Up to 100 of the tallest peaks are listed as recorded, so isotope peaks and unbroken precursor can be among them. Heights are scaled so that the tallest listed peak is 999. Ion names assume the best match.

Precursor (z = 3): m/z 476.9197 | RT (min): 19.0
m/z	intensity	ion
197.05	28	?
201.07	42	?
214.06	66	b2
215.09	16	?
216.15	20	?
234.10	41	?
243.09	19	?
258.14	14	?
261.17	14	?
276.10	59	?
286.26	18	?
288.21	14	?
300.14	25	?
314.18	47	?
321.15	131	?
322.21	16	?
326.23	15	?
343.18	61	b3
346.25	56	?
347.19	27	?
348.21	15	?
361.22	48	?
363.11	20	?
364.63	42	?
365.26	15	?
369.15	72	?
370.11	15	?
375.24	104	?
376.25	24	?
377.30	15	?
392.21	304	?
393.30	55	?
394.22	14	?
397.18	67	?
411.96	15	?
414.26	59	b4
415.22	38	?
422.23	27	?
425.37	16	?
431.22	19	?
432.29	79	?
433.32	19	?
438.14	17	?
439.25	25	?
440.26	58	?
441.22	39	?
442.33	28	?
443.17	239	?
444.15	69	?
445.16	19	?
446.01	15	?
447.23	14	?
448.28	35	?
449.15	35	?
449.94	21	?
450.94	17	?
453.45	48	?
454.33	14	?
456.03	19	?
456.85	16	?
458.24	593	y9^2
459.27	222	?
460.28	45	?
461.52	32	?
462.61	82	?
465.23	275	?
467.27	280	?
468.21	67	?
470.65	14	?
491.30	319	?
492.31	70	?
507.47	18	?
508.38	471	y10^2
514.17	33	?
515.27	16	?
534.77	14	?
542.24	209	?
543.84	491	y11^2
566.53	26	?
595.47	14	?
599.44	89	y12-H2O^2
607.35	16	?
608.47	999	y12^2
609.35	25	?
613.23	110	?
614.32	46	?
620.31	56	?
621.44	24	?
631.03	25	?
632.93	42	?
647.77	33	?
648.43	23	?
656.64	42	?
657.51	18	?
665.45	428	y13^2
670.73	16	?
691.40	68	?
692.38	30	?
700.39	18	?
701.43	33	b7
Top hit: VNEATAN(deam)GVRPATK (probable)
Error: +0.3 ppm
Explained intensity: 41%
Backbone bonds with an ion: 6 of 13
Protein match: ATPase family associated with various cellular activities (AAA) (SAMN02745229_02785, A0A1M5ZXI2)
Taxon: Butyrivibrio fibrisolvens
Residues whose order the peaks leave open: A6-N7, G8-K14

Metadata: Sample details: medium: YCFA medium. Proteins were proteolysed with trypsin. The experiment used CID for fragmentation. MS2 resolution: low (0.5 m/z tolerance).